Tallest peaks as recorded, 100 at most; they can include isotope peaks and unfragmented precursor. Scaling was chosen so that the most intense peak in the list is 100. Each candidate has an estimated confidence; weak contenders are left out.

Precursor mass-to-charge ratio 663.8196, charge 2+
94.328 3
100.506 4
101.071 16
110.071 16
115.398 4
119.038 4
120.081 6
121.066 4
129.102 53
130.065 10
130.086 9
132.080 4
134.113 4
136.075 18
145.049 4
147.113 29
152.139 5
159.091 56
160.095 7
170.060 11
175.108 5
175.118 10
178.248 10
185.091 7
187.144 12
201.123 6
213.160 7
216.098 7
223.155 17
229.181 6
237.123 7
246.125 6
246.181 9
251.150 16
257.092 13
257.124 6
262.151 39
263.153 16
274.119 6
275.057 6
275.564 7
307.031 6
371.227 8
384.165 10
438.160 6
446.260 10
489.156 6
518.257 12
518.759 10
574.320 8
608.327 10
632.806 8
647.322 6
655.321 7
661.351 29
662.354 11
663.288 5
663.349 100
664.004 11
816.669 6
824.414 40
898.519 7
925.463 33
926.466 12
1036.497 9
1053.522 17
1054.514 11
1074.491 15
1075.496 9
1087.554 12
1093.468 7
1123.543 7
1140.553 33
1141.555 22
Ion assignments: imm. Q (101.07); y1-18 (129.10); y1-17 (130.09); imm. Y (136.08); y1 (147.11); imm. W (159.09); imm. W iso1 (160.10); SQ internal (216.10); a2 (246.13); y2 (246.18); b2 (274.12); b3-18 (384.17); y4 (446.26); y9-18(2+) (518.26); y9-18(2+) iso1 (518.76); y5 (574.32); y6 (661.35); y6 iso1 (662.35); y7 (824.41); y8 (925.46); y8 iso1 (926.47); y9-17 (1036.50); y9 (1053.52); y10 (1140.55); y10 iso1 (1141.56)
Putative IDs:
1. WSQTYSQAEVK (confidence 99%)
Mods: none; Monoisotopic mass: 1325.6252 Da; Matched intensity: 48%; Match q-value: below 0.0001; Observed mass: 1325.625 Da; Order not fixed by the main ion series: A8-E9

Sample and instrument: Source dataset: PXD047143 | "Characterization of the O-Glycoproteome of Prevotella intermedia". Organism(s): Prevotella intermedia ATCC 25611 = DSM 20706. Experimental condition: strain: ATCC 25611. Digested with trypsin. Mass spectrometer used: Orbitrap Fusion Lumos.